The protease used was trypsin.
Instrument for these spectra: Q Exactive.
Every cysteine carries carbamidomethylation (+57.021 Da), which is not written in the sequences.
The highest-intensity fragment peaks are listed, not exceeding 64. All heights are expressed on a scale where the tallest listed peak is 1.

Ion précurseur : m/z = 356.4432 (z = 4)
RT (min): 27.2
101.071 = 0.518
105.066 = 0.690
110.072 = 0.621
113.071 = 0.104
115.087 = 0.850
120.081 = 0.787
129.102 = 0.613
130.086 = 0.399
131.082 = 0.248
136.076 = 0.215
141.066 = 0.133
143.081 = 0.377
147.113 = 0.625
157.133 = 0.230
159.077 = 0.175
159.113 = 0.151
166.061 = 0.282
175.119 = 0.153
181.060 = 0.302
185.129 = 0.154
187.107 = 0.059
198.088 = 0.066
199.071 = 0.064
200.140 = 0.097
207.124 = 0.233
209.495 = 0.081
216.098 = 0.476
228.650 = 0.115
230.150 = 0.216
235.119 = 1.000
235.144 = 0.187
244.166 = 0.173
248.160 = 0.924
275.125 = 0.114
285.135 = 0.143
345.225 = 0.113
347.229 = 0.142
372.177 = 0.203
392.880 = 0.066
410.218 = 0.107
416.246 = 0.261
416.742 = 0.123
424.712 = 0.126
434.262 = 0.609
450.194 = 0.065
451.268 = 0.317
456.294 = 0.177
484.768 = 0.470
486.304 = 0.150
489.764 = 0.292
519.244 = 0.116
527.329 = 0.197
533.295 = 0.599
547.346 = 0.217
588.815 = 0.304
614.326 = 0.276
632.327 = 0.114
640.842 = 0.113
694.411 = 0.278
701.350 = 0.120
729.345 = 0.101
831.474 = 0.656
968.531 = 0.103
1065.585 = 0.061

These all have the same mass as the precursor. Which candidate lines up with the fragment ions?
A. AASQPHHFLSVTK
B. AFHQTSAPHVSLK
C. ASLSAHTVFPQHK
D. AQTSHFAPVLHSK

A fits best. Totals of matched b and y ions: 14 for A, 3 for B, 2 for C and 2 for D.

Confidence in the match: almost certain, 99%
Annotation: 235.12: int. PH | 248.16: y2 | 115.09: a2 | 120.08: imm. F | 831.47: y7 | 147.11: y1 | 110.07: imm. H | 129.10: y1-H2O | 434.26: y4 | 533.30: y9²⁺ | 101.07: imm. Q | 216.10: int. SQ | 484.77: y8²⁺ | 130.09: y1-NH3 | 143.08: b2 | 588.82: y10-NH3²⁺ | 694.41: y6 | 131.08: int. AS-CO | 207.12: int. PH-CO | 547.35: y5 | 230.15: y2-H2O | 372.18: int. PHH | 159.08: int. AS | 159.11: int. SV-CO | 285.14: int. HF | 347.23: y3 | 141.07: int. AS-H2O | 701.35: a7 | 519.24: int. PHHF | 275.13: int. HH | 632.33: y11-NH3²⁺ | 640.84: y11²⁺ | 968.53: y8 | 729.35: b7 | 198.09: int. SQ-H2O | 1065.59: y9 | 187.11: int. SV